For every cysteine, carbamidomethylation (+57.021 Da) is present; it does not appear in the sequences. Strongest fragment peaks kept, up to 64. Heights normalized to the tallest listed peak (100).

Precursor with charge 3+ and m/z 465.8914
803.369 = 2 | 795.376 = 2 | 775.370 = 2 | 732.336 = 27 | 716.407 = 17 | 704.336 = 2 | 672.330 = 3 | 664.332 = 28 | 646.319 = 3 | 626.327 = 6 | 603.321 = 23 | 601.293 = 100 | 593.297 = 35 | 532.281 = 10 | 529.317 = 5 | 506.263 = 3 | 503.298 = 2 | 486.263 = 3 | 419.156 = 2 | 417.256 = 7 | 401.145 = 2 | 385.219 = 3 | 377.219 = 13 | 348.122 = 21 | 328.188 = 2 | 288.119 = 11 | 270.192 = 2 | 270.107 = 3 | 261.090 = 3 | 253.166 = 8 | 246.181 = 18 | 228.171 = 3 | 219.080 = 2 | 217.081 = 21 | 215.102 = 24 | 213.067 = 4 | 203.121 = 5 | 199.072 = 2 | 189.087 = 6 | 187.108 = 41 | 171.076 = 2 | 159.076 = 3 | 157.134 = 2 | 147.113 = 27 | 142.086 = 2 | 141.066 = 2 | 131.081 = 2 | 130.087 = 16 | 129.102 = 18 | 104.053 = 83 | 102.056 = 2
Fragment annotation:
- 102.056: immonium E
- 104.053: immonium M
- 129.102: y1-18
- 130.087: y1-17
- 131.081: internal AS-28
- 141.066: internal AS-18
- 147.113: y1
- 159.076: internal AS
- 189.087: internal DT-28
- 199.072: internal DT-18
- 217.081: internal DT
- 228.171: y2-18
- 246.181: y2
- 253.166: b2-17
- 261.090: internal EM
- 270.107: internal ASE-18
- 270.192: b2
- 288.119: internal ASE
- 348.122: internal TDM
- 377.219: y3
- 385.219: b3
- 419.156: internal TDMA
- 486.263: b4
- 506.263: y4
- 593.297: y5
- 601.293: b5
- 646.319: y6-18
- 664.332: y6
- 704.336: a6
- 732.336: b6
- 795.376: y7
- 803.369: b7
Match: IRDTDMASEMVK
P(correct): 0.99
Mods: none
Elemental formula: C56H98N16O21S2
Theoretical neutral mass: 1394.6534 Da
Explained intensity: 75%
Bond coverage: 10 of 11
Observed mass: 1394.652 Da

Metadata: The sample was obtained from Microbacterium sp. The sample: strain: HG3. The enzyme used for digestion was trypsin. The experiment used Q Exactive HF as its mass spectrometer.